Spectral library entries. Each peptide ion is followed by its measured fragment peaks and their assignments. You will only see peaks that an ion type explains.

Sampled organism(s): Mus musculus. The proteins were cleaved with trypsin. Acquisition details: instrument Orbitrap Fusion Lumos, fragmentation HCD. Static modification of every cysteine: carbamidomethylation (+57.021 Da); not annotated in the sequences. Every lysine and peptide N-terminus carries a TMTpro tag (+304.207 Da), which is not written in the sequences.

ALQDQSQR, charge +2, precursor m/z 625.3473
175.119	412	y1
286.152	89	y2-17
305.214	165	intact tag
376.252	308	b1
489.335	152	b2
518.268	999	y4
617.394	193	b3
732.423	527	b4
860.479	138	b5
874.440	143	y7
How sure: 0.99

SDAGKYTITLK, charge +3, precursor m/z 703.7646
136.076	151	immonium Y
305.215	572	intact tag
392.245	162	b1
451.320	999	y1
507.274	524	b2
534.322	164	b5(2+)
564.404	346	y2
615.852	189	b6(2+)
665.453	537	y3
666.378	278	b7(2+)
722.917	187	b8(2+)
773.443	155	b9(2+)
778.536	216	y4
802.004	175	y9(2+)
820.981	145	b10-18(2+)
879.583	291	y5
1042.647	141	y6
How sure: 0.99

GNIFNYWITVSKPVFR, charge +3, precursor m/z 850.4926
120.081	894	immonium F
136.076	765	immonium Y
159.092	598	immonium W
175.119	437	y1
305.215	544	intact tag
476.279	300	b2
518.308	541	y4
561.367	266	a3
589.360	509	b3
736.432	321	b4
1013.541	674	b6
1037.646	501	y6
1056.604	276	b13-17(2+)
1136.705	335	y7
1237.760	999	y8
1350.843	373	y9
How sure: 0.99

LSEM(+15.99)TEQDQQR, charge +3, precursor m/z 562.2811
102.055	158	immonium E
175.119	298	y1
277.086	72	internal-EM(+15.99)
286.152	100	y2-17
303.178	138	y2
305.215	118	intact tag
390.304	174	a1
414.210	126	y3-17
418.299	625	b1
431.237	515	y3
487.321	259	b2-18
505.332	539	b2
546.265	427	y4
606.380	178	a3
616.364	128	b3-18
634.375	999	b3
656.312	99	y5-18
657.297	274	y5-17
674.323	785	y5
717.413	121	b4-64
781.411	170	b4
785.356	157	y6-18
803.366	362	y6
904.414	329	y7
How sure: 0.90

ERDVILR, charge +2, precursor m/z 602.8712
112.087	77	immonium R-17
158.093	114	y1-17
175.119	999	y1
271.177	164	y2-17
288.203	222	y2
434.258	98	b1
500.356	633	y4
593.866	73	parent-18(2+)
594.358	717	parent-17(2+)
598.357	107	y5-17
615.383	195	y5
688.360	309	b3-17
705.386	238	b3
754.459	70	y6-17
787.428	219	b4-17
889.550	133	a5
900.513	125	b5-17
917.540	107	b5
How sure: 0.99

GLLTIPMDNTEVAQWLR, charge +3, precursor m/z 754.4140
201.106	213	internal-PM-28
229.101	143	internal-PM
344.127	158	internal-PMD
447.325	159	a2
474.281	152	y3
475.321	424	b2
588.406	752	b3
671.442	969	b4-18
673.376	304	y5
689.453	999	b4
772.448	281	y6
774.541	193	a5
784.526	297	b5-18
802.539	473	b5
901.489	346	y7
1002.541	286	y8
1116.578	228	y9
1231.607	429	y10
1362.640	324	y11
1459.695	350	y12
How sure: 0.99